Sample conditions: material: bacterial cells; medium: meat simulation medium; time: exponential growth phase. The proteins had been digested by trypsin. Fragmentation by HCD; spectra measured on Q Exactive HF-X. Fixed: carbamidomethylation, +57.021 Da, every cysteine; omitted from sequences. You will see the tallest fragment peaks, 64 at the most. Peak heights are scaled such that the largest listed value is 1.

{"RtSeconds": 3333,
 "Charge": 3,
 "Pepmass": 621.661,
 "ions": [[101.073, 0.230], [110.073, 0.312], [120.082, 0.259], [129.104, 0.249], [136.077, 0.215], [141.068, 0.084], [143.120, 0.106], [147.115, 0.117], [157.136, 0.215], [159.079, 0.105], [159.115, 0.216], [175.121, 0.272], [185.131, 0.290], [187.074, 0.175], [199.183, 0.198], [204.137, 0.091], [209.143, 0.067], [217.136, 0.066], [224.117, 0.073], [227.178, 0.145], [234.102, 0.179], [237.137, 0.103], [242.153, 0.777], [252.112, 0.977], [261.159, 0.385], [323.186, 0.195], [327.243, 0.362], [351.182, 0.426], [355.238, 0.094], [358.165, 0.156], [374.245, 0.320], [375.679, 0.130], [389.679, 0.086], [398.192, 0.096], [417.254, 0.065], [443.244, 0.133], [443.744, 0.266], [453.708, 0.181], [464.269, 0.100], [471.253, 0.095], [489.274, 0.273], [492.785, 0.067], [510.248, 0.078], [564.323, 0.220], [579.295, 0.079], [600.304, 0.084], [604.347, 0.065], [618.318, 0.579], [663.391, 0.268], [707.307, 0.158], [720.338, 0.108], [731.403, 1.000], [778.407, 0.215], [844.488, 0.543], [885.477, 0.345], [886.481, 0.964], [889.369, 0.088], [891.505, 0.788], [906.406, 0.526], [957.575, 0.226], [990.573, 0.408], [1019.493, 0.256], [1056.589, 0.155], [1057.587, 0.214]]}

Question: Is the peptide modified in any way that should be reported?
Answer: No reportable modification.

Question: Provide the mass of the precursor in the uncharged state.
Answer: Multiplying (m/z − 1.00728) by 3 gives a neutral mass of 1861.961 Da.

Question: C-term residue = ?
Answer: That is lysine (K).

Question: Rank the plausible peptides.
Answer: ADYKNDAQLLLEDIGGK 0.99

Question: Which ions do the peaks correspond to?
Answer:
* 147.115 = y1+
* 204.137 = y2+
* 261.159 = y3+
* 374.245 = y4+
* 489.274 = y5+
* 618.318 = y6+
* 731.403 = y7+
* 844.488 = y8+
* 957.575 = y9+
* 187.074 = b2+
* 707.307 = b6+
* 389.679 = b7++
* 906.406 = b8+
* 453.708 = b8++
* 1019.493 = b9+
* 510.248 = b9++
* 129.104 = y1-H2O+
* 600.304 = y6-H2O+
* 159.079 = a2+
* 358.165 = int LED
* 471.253 = int LLED
* 101.073 = Imm-Q
* 136.077 = Imm-Y
Probably mixed in: LAGLPEELLER, 2+, precursor 620.36. Ions: y1+ 175.121, b2+ 185.131, b3+ 242.153, b4+ 355.238, y3+ 417.254, y7+ 885.477